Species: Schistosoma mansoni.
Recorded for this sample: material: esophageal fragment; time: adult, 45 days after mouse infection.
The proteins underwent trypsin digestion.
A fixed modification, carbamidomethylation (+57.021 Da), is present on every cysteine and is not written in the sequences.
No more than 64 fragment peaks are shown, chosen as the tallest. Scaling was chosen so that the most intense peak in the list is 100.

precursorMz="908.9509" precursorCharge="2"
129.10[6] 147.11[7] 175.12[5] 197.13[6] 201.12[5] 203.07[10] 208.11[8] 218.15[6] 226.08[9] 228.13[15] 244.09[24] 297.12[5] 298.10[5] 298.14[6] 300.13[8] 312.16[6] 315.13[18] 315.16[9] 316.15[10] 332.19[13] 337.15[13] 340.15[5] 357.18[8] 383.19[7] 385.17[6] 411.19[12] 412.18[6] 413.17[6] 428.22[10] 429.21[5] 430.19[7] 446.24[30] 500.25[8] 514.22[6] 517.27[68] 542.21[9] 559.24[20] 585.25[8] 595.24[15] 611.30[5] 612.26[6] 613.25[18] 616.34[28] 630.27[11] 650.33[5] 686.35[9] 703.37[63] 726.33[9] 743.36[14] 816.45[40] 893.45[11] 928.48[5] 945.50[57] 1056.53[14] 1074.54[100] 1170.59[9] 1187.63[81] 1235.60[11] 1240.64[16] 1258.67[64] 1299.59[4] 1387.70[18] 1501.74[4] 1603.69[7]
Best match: SDLNEALEELSVANNAK
P(correct): 99%
Not ruled out: none close
PTMs: none | Calculated monoisotopic mass: 1815.8850 Da | Error: +1.2 ppm | Bonds covered: 15 of 16
Peak labels: 129.10: y1-H2O | 147.11: y1 | 201.12: y2-NH3 | 203.07: b2 | 218.15: y2 | 226.08: internal-NE-H2O | 228.13: internal-LN | 244.09: internal-NE | 297.12: internal-NEA-H2O | 298.14: b3-H2O | 300.13: internal-ANN | 315.13: internal-NEA | 315.16: y3-NH3 | 316.15: b3 | 332.19: y3 | 357.18: internal-LNE | 412.18: b4-H2O | 413.17: b4-NH3 | 428.22: internal-LNEA | 429.21: y4-NH3 | 430.19: b4 | 446.24: y4 | 500.25: y5-NH3 | 517.27: y5 | 542.21: b5-NH3 | 559.24: b5 | 612.26: b6-H2O | 613.25: b6-NH3 | 616.34: y6 | 630.27: b6 | 686.35: y7-NH3 | 703.37: y7 | 726.33: b7-NH3 | 743.36: b7 | 816.45: y8 | 928.48: y9-NH3 | 945.50: y9 | 1056.53: y10-H2O | 1074.54: y10 | 1170.59: y11-NH3 | 1187.63: y11 | 1240.64: y12-H2O | 1258.67: y12 | 1387.70: y13 | 1501.74: y14